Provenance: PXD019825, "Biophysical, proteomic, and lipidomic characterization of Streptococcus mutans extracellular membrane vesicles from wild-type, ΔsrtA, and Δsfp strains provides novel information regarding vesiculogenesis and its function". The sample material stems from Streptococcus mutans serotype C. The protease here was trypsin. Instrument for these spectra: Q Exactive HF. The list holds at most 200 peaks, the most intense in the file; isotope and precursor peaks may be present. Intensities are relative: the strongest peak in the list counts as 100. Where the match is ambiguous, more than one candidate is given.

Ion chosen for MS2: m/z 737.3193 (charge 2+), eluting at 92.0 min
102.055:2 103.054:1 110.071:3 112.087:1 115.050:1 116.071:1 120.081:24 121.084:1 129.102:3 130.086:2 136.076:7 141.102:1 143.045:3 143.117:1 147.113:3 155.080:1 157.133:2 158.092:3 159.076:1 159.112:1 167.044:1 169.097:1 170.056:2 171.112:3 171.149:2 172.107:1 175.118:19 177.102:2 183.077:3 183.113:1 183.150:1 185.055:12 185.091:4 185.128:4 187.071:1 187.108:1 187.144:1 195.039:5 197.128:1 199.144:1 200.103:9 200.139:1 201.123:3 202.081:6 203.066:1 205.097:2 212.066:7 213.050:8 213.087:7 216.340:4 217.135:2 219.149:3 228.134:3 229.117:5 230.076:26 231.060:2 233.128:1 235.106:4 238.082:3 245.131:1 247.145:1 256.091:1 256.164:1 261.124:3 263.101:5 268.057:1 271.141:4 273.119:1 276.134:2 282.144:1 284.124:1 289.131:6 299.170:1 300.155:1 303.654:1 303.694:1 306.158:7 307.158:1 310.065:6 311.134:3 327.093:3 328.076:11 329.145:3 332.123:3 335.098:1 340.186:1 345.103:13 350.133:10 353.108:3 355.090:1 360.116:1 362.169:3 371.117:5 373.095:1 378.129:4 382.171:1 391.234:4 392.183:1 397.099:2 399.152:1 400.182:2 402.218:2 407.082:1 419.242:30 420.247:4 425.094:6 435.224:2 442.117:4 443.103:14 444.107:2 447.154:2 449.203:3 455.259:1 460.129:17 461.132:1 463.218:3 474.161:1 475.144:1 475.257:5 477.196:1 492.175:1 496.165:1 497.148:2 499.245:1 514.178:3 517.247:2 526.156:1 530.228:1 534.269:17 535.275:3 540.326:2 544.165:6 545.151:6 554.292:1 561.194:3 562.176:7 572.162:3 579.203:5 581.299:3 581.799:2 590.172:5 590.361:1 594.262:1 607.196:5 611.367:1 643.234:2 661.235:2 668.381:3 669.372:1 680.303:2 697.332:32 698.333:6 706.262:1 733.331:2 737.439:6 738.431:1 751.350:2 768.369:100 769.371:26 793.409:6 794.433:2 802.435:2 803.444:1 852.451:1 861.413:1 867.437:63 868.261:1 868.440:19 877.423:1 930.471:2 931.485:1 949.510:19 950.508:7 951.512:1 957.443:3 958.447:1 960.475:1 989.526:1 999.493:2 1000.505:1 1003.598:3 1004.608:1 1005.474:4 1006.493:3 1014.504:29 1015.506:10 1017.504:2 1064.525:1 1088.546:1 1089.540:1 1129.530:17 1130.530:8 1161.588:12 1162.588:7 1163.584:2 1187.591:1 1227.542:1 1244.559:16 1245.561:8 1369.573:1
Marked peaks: 112.087 = imm R-NH3; 120.081 = imm F; 121.084 = imm F 13C; 136.076 = imm Y; 143.117 = internal VA-CO; 158.092 = y1-NH3; 171.112 = internal VA; 175.118 = y1; 201.123 = internal DI-CO; 202.081 = a2; 203.066 = internal DD-CO; 212.066 = b2-H2O; 213.050 = b2-NH3; 217.135 = internal IM-CO; 219.149 = internal FV-CO; 229.117 = internal DI; 230.076 = b2; 231.060 = internal DD; 235.106 = internal AY; 245.131 = internal IM; 247.145 = internal FV; 263.101 = internal DF; 289.131 = y2-NH3; 306.158 = y2; 307.158 = y2 13C; 327.093 = b3-H2O; 328.076 = b3-NH3; 345.103 = b3; 350.133 = internal AYD; 362.169 = internal DFV; 378.129 = internal DDF; 392.183 = internal YDI; 402.218 = y3-NH3; 419.242 = y3; 420.247 = y3 13C; 442.117 = b4-H2O; 443.103 = b4-NH3; 444.107 = b4-NH3 13C; 449.203 = internal VAYD; 460.129 = b4; 461.132 = b4 13C; 463.218 = internal AYDI; 477.196 = internal DDFV; 492.175 = internal NDDF; 499.245 = y8-NH3^2; 517.247 = y4-NH3; 534.269 = y4; 535.275 = y4 13C; 579.203 = a5; 590.172 = b5-NH3; 607.196 = b5; 680.303 = y5-NH3; 697.332 = y5; 698.333 = y5 13C; 706.262 = b6; 768.369 = y6; 769.371 = y6 13C; 867.437 = y7; 868.440 = y7 13C; 1014.504 = y8; 1015.506 = y8 13C; 1129.530 = y9; 1130.530 = y9 13C; 1227.542 = y10-NH3; 1244.559 = y10; 1245.561 = y10 13C
First choice: DNDDFVAYDIMR (confidence 99%)
Modifications: none; Formula: C63H92N16O23S; Monoisotopic mass: 1472.6242 Da; Mass error: -0.1 ppm; Bonds covered: 10 of 11; From protein: UDP-N-acetylmuramate--L-alanine ligase (murC, Q8DSP4)
Further peaks fit a co-eluting peptide: RALAQAGFDSVQVVEAQAVPDPDFSTVK (4+), giving 147.113 = y1; 540.326 = b5; 668.381 = b7; 793.409 = y7; 930.471 = b9; 1017.504 = b10